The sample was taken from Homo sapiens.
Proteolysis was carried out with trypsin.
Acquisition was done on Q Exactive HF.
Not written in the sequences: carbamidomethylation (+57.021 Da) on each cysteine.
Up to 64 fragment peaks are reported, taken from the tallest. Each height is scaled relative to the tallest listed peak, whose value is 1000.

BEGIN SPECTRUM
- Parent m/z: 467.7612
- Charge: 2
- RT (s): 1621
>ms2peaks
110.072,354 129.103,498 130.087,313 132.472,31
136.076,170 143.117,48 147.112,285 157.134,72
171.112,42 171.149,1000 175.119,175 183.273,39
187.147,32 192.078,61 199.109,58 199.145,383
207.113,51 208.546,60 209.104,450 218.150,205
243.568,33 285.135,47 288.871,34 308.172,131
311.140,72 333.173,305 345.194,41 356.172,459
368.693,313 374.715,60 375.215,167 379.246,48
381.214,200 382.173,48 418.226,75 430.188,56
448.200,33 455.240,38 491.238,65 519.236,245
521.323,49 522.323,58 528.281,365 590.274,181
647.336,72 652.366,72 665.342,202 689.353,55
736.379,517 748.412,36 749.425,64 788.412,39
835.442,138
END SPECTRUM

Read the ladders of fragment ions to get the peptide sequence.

The precursor m/z of 467.7612 at charge 2+ translates to a neutral mass of 933.508 Da.

From the C-terminus, the y series, with water plus one proton (19.018) as its origin:
y1 147.112: +128.094 = K
y2 218.150: +71.038 = A
y3 381.214: +163.064 = Y
y4 528.281: +147.067 = F
y5 665.342: +137.061 = H
y6 736.379: +71.037 = A
y7 835.442: +99.063 = V
Interval from the last y ion to the full peptide (MH+): 99.07 = V

The b series is read from the N-terminus and starts from a proton (1.007):
b2 199.145: +198.138 = a mass that would fit V + V
b(n) 788.412: +589.267 = an open gap
How far from the last b ion to MH+ minus water? 128.09 = K

The matched peptide reads VVAHFYAK and has a calculated mass of 933.507 Da.

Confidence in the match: 99%
Annotated peaks:
ion	m/z
immonium H	110.072
y1-H2O	129.103
y1-NH3	130.087
immonium Y	136.076
internal VA-CO	143.117
y1	147.112
internal VA	171.112
a2	171.149
b2	199.145
internal AH	209.104
y2	218.150
internal HF	285.135
internal VAH	308.172
internal FY	311.140
y5^2	333.173
internal AHF	356.172
y6^2	368.693
y3	381.214
internal FYA	382.173
y7^2	418.226
internal HFY	448.200
internal VAHF	455.240
internal AHFY	519.236
y4	528.281
y5	665.342
y6	736.379
b7	788.412
y7	835.442